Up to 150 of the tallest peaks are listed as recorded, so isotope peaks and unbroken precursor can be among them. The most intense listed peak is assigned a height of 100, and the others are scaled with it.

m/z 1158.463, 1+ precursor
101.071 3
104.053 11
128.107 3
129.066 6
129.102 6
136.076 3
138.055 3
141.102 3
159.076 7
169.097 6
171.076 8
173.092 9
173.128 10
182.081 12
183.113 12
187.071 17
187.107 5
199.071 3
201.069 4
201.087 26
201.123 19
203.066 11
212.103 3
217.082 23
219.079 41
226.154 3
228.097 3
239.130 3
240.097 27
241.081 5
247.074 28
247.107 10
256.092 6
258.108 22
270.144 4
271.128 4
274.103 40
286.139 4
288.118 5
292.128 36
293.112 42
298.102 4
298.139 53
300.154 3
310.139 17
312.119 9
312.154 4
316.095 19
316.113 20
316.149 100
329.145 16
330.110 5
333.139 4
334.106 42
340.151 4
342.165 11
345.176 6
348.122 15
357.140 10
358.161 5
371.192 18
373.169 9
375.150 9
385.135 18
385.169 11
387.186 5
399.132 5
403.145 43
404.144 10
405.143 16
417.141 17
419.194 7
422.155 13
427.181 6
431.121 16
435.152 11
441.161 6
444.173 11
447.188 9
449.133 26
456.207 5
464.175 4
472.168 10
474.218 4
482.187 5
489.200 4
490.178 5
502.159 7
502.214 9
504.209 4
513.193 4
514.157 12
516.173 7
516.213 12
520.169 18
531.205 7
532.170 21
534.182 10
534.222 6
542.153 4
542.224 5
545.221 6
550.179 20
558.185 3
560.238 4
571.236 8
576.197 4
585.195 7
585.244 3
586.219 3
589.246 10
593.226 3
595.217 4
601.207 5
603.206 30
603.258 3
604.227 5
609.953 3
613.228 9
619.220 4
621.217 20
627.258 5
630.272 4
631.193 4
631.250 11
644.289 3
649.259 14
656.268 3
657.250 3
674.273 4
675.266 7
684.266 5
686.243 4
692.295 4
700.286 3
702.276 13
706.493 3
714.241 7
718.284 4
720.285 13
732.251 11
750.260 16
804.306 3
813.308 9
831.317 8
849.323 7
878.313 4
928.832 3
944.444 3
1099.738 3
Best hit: VTDMSDAEQY - 0.99
Modified residues: none | Calculated monoisotopic mass: 1157.4547 Da | Explained intensity: 18% | Protein match: Histone acetyltransferase type B catalytic subunit (HAT1, O14929) | Position in protein: 339-348 | Taxon: Homo sapiens | Stretches of unproven order: V1-T2, D6-A7
Annotated peaks: Q immonium (101.071); M immonium (104.053); Y immonium (136.076); a2 (173.128); y1 (182.081); b2 (201.123); y2-H2O (292.128); y2 (310.139); b3 (316.149); a4 (419.194); b4 (447.188); b5-H2O (516.213); b5 (534.222); a7 (692.295); b7-H2O (702.276); b7 (720.285); b8-H2O (831.317); b8 (849.323)

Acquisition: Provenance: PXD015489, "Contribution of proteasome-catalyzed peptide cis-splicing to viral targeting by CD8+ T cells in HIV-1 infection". Sampled organism(s): Homo sapiens. Peptides analyzed as is, no protease digest. MS instrument: Orbitrap Fusion Lumos.